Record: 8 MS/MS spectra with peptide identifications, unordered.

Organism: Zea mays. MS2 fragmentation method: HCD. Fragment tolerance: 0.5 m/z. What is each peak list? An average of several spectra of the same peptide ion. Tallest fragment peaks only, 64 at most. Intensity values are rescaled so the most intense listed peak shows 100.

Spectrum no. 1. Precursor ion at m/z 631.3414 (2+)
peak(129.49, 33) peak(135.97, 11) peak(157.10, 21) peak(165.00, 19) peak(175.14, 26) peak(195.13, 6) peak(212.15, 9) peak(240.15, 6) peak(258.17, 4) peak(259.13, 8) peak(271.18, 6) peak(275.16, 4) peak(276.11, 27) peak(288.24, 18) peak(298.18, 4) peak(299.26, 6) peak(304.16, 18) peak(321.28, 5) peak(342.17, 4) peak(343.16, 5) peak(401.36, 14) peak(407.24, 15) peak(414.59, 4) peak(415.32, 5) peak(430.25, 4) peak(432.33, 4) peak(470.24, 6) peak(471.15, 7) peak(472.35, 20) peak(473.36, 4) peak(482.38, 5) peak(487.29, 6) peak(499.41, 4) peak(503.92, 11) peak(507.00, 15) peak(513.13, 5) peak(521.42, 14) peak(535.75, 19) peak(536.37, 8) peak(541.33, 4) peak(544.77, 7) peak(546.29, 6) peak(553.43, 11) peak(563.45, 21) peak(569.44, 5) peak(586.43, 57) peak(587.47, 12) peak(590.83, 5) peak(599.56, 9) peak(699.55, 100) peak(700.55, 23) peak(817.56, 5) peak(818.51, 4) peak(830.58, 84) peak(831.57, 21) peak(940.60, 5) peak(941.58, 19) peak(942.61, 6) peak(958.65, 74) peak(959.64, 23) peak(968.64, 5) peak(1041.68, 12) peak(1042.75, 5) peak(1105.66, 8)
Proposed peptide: GVM[+15.9949]QMLNAIIR (confidence 99%)
Matched peaks: y6 = 699.55, y7 = 830.58, y8 = 958.65, y5 = 586.43, a3 = 276.11, y1 = 175.14, y8+i = 959.64, y6+i = 700.55, y7+i = 831.57, b2 = 157.10, y4 = 472.35, y8-NH3 = 941.58, b3 = 304.16, y2 = 288.24, y3 = 401.36, y5+i = 587.47, y9(2+) = 553.43, y9 = 1105.66, y8-NH3+i = 942.61, y2-NH3 = 271.18, b5-NH3 = 546.29, y5-NH3 = 569.44, b4-NH3 = 415.32, y8-H2O = 940.60, y4+i = 473.36, b4 = 432.33

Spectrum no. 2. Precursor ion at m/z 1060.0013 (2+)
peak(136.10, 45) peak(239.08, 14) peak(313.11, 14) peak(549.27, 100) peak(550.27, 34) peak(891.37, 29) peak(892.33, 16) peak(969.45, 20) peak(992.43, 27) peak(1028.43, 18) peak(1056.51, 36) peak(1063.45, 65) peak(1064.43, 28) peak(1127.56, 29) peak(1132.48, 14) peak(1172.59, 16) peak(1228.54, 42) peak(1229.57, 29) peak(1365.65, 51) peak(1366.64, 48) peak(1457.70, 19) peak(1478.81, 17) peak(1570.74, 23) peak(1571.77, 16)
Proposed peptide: FYNSEIHTASFC[+57.0215]LPSFAK (confidence 90%)
Matched peaks: y5 = 549.27, b9 = 1063.45, y12 = 1365.65, y12+i = 1366.64, Imm-Y = 136.10, y11 = 1228.54, y9 = 1056.51, y5+i = 550.27, y11+i = 1229.57, b7 = 891.37, y10 = 1127.56, b9+i = 1064.43, b8 = 992.43, b13 = 1570.74, y8 = 969.45, b12 = 1457.70, y13 = 1478.81, b7+i = 892.33, b13+i = 1571.77, b10-H2O = 1132.48

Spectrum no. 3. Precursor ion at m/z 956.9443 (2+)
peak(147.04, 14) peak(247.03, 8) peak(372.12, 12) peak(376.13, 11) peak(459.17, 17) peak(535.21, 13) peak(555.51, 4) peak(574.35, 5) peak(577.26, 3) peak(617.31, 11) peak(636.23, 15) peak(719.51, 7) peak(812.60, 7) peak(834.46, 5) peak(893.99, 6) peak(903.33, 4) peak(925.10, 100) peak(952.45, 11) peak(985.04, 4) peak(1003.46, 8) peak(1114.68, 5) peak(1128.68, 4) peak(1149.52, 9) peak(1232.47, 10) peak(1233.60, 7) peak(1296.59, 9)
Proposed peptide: KMDEIM[+15.9949]INQASTC[+57.0215]DLK (confidence 85%)
Matched peaks: y5 = 636.23, y1 = 147.04, y4 = 535.21, b5 = 617.31, y11 = 1296.59, y10 = 1149.52

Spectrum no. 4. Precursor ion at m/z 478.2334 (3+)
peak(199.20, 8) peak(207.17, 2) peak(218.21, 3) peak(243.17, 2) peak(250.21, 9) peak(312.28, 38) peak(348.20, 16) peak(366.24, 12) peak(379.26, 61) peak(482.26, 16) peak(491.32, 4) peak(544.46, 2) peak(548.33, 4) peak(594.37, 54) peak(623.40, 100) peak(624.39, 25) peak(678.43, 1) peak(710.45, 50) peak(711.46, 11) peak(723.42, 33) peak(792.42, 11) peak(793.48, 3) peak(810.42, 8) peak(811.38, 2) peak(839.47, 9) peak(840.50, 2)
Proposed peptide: HLDDIESPFFGR (confidence 90%)
Matched peaks: y5 = 623.40, y3 = 379.26, b5 = 594.37, y6 = 710.45, y5(2+) = 312.28, b6 = 723.42, y5+i = 624.39, b3-H2O = 348.20, b3 = 366.24, y6+i = 711.46, b7-H2O = 792.42, y7 = 839.47, b7 = 810.42, b7-H2O+i = 793.48, y7+i = 840.50, b7+i = 811.38

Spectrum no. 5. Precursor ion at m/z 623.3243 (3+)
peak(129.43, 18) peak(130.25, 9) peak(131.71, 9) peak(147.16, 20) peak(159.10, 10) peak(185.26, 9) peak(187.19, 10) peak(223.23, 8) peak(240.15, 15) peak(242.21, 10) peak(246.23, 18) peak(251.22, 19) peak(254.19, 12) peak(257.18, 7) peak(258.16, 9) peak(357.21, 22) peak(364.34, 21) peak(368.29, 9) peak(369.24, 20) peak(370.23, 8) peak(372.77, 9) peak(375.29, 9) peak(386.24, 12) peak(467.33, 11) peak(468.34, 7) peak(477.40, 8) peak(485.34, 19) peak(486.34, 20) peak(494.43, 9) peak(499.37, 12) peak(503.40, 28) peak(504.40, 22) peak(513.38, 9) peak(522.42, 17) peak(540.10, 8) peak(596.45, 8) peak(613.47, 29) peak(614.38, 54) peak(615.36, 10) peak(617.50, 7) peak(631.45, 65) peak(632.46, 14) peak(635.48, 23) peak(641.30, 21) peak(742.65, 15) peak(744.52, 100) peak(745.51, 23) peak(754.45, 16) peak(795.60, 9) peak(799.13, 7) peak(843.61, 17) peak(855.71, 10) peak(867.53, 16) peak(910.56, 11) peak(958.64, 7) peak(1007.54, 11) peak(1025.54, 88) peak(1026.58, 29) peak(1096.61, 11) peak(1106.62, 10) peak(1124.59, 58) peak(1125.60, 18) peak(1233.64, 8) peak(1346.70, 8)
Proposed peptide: GTLLHLC[+57.0215]DDVIQQEVK (confidence 99%)
Matched peaks: y6 = 744.52, b9 = 1025.54, y5 = 631.45, b10 = 1124.59, y5-NH3 = 614.38, y5-H2O = 613.47, b9+i = 1026.58, y4 = 503.40, b6 = 635.48, y6+i = 745.51, y4-NH3 = 486.34, y1 = 147.16, y4-H2O = 485.34, b10+i = 1125.60, y2 = 246.23, b5 = 522.42, y7 = 843.61, y12(2+) = 742.65, y5+i = 632.46, b3-H2O = 254.19, b9-H2O = 1007.54, b8 = 910.56, b10-H2O = 1106.62, y14(2+) = 855.71, b2 = 159.10, y5-NH3+i = 615.36, a5 = 494.43, b9(2+) = 513.38, y3 = 375.29, b7 = 795.60, y6(2+) = 372.77, y10 = 1233.64, y11 = 1346.70, y8 = 958.64, y13(2+) = 799.13

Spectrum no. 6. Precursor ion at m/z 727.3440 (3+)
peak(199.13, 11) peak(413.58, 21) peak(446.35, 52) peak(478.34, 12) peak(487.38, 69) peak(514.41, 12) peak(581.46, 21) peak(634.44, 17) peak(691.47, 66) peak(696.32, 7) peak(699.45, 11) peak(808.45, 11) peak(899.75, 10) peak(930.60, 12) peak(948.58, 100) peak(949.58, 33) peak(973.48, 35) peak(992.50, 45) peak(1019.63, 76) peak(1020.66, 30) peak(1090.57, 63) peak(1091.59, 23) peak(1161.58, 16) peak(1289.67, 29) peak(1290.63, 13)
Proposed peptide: HDLFEDSM[+15.9949]VAAGLSGIESGTK (confidence 90%)
Matched peaks: y10 = 948.58, y11 = 1019.63, y7 = 691.47, b9 or y12 = 1090.57, y9(2+) = 446.35, b8-H2O = 973.48, y10+i = 949.58, y11+i = 1020.66, b12 = 1289.67, b10(2+) = 581.46, y6 = 634.44, b10 = 1161.58, b12+i = 1290.63, y10-H2O = 930.60

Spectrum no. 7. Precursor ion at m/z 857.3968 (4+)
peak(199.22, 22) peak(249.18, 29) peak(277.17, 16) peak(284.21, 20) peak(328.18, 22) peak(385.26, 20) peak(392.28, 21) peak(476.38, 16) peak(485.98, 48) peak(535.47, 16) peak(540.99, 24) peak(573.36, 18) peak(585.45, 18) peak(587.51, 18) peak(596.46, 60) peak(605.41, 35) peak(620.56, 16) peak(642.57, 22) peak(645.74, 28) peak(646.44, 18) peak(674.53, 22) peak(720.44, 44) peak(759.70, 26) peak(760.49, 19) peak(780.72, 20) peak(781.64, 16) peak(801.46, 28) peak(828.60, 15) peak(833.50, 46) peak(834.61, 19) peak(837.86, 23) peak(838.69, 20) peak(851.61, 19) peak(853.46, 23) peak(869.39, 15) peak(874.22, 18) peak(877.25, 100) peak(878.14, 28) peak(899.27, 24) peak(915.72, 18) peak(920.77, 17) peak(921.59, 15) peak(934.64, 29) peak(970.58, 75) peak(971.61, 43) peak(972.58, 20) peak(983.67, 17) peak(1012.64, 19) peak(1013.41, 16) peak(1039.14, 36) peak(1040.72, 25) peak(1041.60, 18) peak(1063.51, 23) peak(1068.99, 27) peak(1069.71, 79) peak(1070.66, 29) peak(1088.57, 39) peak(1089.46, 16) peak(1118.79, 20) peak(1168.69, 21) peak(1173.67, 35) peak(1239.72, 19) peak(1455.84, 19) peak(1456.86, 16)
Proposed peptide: FEDPDHQGHQVGPDDPSITDAVVHIDEMLGR (confidence 99%)
Matched peaks: y16(2+) = 877.25, y9 = 1069.71, y8 = 970.58, b10(2+) = 596.46, y8(2+) = 485.98, y7 = 833.50, y6 = 720.44, y8+i = 971.61, y22-H2O(2+) or b10-H2O = 1173.67, y5 = 605.41, a2 = 249.18, y9+i = 1070.66, y17(2+) = 934.64, y20(2+) = 1068.99, y19(2+) = 1040.72, b15(2+) = 837.86, b9 = 1063.51, b12(2+) = 674.53, y10 = 1168.69, b3 = 392.28, y21(2+) = 1118.79, y11 = 1239.72, y13 = 1455.84, y28(3+) = 1012.64, y7+i = 834.61, y9(2+) = 535.47, y11(2+) or b17(3+) = 620.56, y13+i = 1456.86, y4 = 476.38, b2 = 277.17, y15(2+) = 828.60, b7 = 869.39

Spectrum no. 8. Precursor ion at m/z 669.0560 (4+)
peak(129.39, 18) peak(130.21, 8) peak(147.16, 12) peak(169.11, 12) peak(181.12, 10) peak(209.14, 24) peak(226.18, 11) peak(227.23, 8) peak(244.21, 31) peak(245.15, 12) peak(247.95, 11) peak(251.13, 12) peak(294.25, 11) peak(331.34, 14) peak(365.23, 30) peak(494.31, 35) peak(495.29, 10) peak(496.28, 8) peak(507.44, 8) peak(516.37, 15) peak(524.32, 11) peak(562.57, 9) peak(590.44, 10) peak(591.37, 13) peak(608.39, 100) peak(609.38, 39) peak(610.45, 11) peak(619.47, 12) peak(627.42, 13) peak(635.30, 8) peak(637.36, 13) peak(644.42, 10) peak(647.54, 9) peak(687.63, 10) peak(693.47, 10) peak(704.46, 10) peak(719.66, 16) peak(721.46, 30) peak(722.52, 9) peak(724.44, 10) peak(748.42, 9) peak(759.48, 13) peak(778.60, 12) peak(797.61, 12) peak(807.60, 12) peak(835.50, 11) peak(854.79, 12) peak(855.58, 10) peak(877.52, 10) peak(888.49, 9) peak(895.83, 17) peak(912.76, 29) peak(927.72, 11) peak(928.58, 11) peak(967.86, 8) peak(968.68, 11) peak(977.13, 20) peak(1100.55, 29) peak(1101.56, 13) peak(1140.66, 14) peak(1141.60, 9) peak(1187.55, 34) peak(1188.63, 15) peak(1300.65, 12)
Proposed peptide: HAGVENLEDN[+0.9840]GVHLSPDEDQNASPK (confidence 98%)
Matched peaks: b6 = 608.39, b6+i = 609.38, b5 = 494.31, y11 = 1187.55, y2 = 244.21, b7 = 721.46, b4 = 365.23, y17(2+) = 912.76, y10 = 1100.55, b2 = 209.14, y18(2+) = 977.13, y13(2+) = 719.66, y5 = 516.37, y11+i = 1188.63, y3 = 331.34, y6-NH3 = 627.42, y10+i = 1101.56, y7 = 759.48, y12 = 1300.65, y15(2+) = 797.61, y1 = 147.16, b15-H2O(2+) = 778.60, y2-H2O = 226.18, b5(2+) = 247.95, a2 = 181.12, b13(2+) = 687.63, y6 = 644.42, b5+i = 495.29, a7 = 693.47, b7+i = 722.52, y8 = 888.49